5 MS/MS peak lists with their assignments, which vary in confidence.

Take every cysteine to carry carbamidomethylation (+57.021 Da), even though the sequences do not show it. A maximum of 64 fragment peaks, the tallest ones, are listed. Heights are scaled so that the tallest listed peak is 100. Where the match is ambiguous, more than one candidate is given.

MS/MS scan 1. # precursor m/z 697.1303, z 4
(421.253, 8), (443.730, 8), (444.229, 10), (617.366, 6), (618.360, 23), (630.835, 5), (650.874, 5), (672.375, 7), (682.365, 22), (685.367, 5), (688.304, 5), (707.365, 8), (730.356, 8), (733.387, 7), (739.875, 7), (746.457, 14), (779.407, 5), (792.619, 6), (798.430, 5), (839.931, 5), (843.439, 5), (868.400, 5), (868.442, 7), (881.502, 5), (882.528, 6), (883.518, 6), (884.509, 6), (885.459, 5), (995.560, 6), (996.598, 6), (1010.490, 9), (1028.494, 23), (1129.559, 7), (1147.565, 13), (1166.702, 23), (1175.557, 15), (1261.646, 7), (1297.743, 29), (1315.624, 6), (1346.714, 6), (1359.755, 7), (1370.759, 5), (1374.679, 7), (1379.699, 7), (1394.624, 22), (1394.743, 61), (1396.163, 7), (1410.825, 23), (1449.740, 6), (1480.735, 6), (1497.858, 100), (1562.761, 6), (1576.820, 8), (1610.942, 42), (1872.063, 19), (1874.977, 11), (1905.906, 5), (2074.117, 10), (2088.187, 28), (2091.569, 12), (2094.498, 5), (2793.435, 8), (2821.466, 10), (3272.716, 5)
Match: VAIHGWSYGGFLSLMGLIHKPQVFK - near certain
Labelled peaks: 421.253 is b4; 618.360 is y5; 746.457 is y6; 798.430 is b22(3+); 883.518 is y7; 996.598 is y8; 1010.490 is b10-H2O; 1028.494 is b10; 1147.565 is a11; 1166.702 is y10; 1175.557 is b11; 1297.743 is y11; 1410.825 is y12; 1497.858 is y13; 1610.942 is y14; 1872.063 is y17

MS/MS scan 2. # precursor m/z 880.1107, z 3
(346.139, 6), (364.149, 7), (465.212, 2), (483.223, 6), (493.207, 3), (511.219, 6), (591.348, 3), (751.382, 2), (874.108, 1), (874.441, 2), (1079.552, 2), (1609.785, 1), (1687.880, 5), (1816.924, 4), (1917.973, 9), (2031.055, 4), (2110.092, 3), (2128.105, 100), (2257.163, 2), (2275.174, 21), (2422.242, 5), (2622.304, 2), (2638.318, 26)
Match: ESFFPLTEGSLHTIQSLCPFLSK - very likely
Labelled peaks: 346.139 is b3-H2O; 364.149 is b3; 483.223 is a4; 493.207 is b4-H2O; 511.219 is b4; 591.348 is y5; 751.382 is y6; 874.108 is precursor-H2O(3+); 874.441 is precursor-NH3(3+); 1079.552 is y9; 1687.880 is y15; 1816.924 is y16; 1917.973 is y17; 2031.055 is y18; 2110.092 is y19-H2O; 2128.105 is y19; 2257.163 is y20-H2O; 2275.174 is y20; 2422.242 is y21; 2638.318 is precursor

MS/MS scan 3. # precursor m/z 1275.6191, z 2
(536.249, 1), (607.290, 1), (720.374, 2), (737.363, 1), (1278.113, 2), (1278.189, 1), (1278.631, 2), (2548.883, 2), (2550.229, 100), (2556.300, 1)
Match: [Gln->pyro-Glu]-QAAAAGQFLSNVQFTHAFSSDLTR - toss-up
Labelled peaks: 2550.229 is precursor

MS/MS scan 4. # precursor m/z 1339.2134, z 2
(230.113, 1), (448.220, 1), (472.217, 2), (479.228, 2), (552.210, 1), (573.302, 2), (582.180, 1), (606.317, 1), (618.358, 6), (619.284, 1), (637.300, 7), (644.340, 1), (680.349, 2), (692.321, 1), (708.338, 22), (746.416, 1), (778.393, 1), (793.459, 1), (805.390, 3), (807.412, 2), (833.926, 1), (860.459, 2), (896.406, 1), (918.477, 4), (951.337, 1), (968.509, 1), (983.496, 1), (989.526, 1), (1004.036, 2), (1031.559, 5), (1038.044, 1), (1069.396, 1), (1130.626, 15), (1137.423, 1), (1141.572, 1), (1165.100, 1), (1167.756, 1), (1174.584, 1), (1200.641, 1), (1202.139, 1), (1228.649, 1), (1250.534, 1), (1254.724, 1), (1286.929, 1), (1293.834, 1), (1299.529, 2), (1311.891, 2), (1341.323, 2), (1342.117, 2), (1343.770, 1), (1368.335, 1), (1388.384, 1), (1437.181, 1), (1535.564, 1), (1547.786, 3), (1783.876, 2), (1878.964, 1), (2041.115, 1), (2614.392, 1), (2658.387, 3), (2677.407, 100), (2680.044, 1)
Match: IM[Oxidation]TQFAPILVPYIWQNQPFNLK - very likely
Labelled peaks: 448.220 is int(TQFA); 472.217 is b4-H2O; 573.302 is b5-CH4SO; 618.358 is y5; 619.284 is b5-H2O; 637.300 is b5; 644.340 is b6-CH4SO; 708.338 is b6; 746.416 is y6; 805.390 is b7; 860.459 is y7; 918.477 is b8; 1031.559 is b9; 1130.626 is b10; 1174.584 is y9; 1200.641 is y20-NH3(2+); 1547.786 is y12; 2041.115 is y17; 2677.407 is precursor

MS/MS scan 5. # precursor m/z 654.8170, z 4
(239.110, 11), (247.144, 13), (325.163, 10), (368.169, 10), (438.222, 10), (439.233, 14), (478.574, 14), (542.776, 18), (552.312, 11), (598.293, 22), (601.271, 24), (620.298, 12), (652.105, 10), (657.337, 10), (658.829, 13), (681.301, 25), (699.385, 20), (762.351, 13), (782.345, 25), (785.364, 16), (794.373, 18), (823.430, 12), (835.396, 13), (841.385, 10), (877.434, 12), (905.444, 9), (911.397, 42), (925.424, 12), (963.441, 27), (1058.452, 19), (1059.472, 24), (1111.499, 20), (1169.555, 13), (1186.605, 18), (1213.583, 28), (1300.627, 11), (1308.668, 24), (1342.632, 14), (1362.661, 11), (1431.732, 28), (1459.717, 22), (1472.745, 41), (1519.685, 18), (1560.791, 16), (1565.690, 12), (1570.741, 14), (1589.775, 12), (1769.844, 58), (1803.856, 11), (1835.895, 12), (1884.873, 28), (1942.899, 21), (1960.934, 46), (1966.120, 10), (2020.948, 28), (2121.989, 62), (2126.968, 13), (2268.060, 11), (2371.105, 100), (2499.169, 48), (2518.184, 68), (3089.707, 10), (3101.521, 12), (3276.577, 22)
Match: VFTFTHNPHQLHVFETCYNPK - very likely
Labelled peaks: 247.144 is b2; 681.301 is y5; 782.345 is y6; 911.397 is y7; 1058.452 is y8; 1431.732 is a12; 1459.717 is b12; 1769.844 is y14; 2020.948 is y16; 2121.989 is y17; 2499.169 is y20-H2O

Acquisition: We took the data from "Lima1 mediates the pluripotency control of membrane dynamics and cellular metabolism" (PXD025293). The origin of the sample is Mus musculus. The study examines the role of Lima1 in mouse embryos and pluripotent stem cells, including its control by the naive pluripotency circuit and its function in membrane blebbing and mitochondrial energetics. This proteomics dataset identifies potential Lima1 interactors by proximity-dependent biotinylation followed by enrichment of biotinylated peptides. Digestion enzyme: trypsin. Source instrument: timsTOF Pro. Peaks come from MaxQuant's processed lists, in which most multiply charged fragments are given as 1+.